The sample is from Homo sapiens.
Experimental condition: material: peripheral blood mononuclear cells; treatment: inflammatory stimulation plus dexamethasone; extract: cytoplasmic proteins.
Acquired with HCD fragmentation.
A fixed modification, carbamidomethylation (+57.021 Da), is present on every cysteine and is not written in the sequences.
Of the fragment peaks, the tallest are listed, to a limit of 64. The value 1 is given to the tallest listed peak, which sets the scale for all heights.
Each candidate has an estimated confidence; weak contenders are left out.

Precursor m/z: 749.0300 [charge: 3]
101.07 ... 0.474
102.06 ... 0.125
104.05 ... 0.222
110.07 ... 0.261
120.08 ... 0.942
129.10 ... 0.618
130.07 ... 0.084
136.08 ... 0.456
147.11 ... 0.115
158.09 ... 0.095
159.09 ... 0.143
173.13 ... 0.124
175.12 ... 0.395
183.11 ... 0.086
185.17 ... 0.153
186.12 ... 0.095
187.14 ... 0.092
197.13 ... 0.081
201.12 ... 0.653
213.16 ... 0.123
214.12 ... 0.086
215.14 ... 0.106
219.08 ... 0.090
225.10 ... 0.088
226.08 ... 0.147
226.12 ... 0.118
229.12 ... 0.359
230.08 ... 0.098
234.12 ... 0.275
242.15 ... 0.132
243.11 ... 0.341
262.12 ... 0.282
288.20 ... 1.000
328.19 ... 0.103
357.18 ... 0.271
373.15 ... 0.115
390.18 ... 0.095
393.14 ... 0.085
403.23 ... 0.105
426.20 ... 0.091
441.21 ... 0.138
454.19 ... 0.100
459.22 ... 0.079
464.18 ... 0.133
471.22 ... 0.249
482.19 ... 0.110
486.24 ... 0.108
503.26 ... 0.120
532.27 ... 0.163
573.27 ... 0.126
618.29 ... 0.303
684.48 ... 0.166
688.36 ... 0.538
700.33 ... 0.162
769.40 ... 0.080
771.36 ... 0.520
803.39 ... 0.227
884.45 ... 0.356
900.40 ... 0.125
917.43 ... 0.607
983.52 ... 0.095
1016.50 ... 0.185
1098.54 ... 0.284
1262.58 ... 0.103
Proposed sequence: KDQQEAALVDMVNDGVEDLR [99%]
Precursor mass error: -0.5 ppm
Intensity explained: 42%
Cleavages seen: 13 of 19
Taxon: Homo sapiens
Order not shown by the fragments: K1-A6, G15-V16
Annotation: imm(Q) (101.07), imm(E) (102.06), imm(M) (104.05), y(1)-NH3+ (158.09), y(1)+ (175.12), b(2)-H2O+ (226.12), y(2)+ (288.20), int. LVD (328.19), y(3)+ (403.23), y(8)++ (459.22), y(4)+ (532.27), y(6)+ (688.36), b(6)+ (700.33), b(7)+ (771.36), y(7)+ (803.39), b(8)+ (884.45), y(8)-NH3+ (900.40), y(8)+ (917.43), b(9)+ (983.52), y(9)+ (1016.50), b(10)+ (1098.54), y(11)+ (1262.58)